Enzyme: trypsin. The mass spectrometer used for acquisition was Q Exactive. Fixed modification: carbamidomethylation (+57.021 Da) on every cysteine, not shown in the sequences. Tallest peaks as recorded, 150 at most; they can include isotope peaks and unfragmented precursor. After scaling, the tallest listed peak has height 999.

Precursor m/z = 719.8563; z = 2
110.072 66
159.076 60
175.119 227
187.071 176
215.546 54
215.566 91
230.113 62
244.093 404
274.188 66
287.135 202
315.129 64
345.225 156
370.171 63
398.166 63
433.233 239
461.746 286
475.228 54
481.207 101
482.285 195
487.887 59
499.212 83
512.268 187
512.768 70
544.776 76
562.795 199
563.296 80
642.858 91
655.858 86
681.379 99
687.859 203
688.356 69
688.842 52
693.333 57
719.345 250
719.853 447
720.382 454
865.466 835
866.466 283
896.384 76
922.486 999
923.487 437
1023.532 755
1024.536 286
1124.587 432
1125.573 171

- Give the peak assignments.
  * 175.12 = y1
* 274.19 = y2
* 345.23 = y3
* 482.29 = y4
* 681.38 = y6
* 865.47 = y8
* 433.23 = y8^2
* 922.49 = y9
* 461.75 = y9^2
* 1023.53 = y10
* 512.27 = y10^2
* 1124.59 = y11
* 562.80 = y11^2
* 187.07 = b2
* 244.09 = b3
* 315.13 = b4
* 398.17 = b5-H2O
* 499.21 = b6-H2O
* 159.08 = a2
* 287.14 = a4
* 719.85 = precursor^2
* 230.11 = int GAT
* 110.07 = imm(H)
* 512.77 = y10^2 M+1
* 563.30 = y11^2 M+1
* 866.47 = y8 M+1
* 923.49 = y9 M+1
* 1024.54 = y10 M+1

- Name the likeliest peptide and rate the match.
  GEGATTGPSAQHAVR (prob. 99%)